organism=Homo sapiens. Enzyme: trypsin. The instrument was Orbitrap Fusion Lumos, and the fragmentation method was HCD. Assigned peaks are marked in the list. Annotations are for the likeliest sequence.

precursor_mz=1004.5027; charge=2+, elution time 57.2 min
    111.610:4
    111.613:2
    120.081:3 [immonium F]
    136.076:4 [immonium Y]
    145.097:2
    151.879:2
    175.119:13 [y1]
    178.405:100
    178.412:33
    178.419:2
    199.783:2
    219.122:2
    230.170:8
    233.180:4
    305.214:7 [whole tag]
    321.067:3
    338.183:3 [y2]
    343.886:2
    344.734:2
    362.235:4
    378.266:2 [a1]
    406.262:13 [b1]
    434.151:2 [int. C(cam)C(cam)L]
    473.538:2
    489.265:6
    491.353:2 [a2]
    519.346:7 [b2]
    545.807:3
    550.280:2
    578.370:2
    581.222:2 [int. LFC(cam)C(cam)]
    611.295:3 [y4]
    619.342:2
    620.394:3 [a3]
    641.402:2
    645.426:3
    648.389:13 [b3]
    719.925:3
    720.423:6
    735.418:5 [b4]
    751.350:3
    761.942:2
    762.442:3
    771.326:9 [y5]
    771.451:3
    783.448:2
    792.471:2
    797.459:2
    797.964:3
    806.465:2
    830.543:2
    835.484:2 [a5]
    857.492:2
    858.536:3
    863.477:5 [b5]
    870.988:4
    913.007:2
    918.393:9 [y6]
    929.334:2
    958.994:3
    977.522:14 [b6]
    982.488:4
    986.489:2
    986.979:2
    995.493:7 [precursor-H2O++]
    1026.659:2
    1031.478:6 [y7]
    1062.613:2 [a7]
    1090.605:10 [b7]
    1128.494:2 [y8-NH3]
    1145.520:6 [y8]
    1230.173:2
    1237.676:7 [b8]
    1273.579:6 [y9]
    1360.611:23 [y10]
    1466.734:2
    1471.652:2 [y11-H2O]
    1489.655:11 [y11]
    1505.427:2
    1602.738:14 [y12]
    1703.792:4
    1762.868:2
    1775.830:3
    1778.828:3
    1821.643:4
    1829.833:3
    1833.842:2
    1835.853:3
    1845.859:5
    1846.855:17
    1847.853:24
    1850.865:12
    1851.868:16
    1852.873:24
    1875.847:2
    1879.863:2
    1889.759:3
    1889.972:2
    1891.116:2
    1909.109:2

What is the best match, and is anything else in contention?
(tmtpro)-TLESQNLFC(cam)C(cam)LYR 99%

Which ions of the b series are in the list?
b1, b2, b3, b4, b5, b6, b7 and b8.

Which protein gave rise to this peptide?
Protein VAC14 homolog (VAC14, Q08AM6), residues 611 to 623.

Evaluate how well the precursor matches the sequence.
The deviation from the calculated m/z of 1004.5012 is +1.5 ppm.

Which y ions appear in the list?
y1, y2, y4, y5, y6, y7, y8, y9, y10, y11 and y12.